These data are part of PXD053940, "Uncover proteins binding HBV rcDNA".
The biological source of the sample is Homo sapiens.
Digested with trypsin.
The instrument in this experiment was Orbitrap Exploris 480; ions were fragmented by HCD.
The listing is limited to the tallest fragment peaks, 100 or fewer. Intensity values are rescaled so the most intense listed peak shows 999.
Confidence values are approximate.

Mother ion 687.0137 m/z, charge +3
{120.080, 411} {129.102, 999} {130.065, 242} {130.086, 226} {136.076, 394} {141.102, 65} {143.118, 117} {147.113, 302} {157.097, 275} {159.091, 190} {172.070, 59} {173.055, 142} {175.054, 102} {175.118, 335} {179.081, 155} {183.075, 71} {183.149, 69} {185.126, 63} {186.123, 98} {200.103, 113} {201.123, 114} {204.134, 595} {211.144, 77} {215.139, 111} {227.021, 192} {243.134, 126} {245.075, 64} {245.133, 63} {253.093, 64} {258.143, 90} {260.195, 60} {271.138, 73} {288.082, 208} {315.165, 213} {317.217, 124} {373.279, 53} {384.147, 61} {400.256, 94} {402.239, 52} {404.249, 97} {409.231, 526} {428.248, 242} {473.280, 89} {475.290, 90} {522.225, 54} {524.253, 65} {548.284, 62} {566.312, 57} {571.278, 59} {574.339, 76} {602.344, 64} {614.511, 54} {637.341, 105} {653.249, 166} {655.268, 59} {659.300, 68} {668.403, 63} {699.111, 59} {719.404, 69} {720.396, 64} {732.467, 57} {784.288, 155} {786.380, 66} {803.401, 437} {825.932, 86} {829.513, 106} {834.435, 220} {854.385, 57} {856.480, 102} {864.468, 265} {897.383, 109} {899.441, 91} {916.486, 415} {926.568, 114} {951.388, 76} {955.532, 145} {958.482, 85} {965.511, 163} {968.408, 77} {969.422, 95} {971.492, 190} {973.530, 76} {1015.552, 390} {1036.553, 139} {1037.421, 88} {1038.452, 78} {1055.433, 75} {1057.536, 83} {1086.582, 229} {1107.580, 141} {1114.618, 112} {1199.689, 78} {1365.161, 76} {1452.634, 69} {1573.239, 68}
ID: [Carbamyl]-LTQNADC[Carbamidomethyl]VVVLDNTALNR - 0.85; or something else - 0.15
Modifications: carbamylation on the N-terminus and carbamidomethylation on C7; Elemental formula: C84H143N27O31S; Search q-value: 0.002
Peaks accounted for: 129.102 = a1 | 803.401 = y7 | 916.486 = y8 | 1015.552 = y9 | 175.118 = y1 | 157.097 = b1 | 1114.618 = y10 | 899.441 = y8-NH3 | 258.143 = b2 | 473.280 = y4 | 574.339 = y5 | 786.380 = y7-NH3 | 571.278 = b5 | 402.239 = y3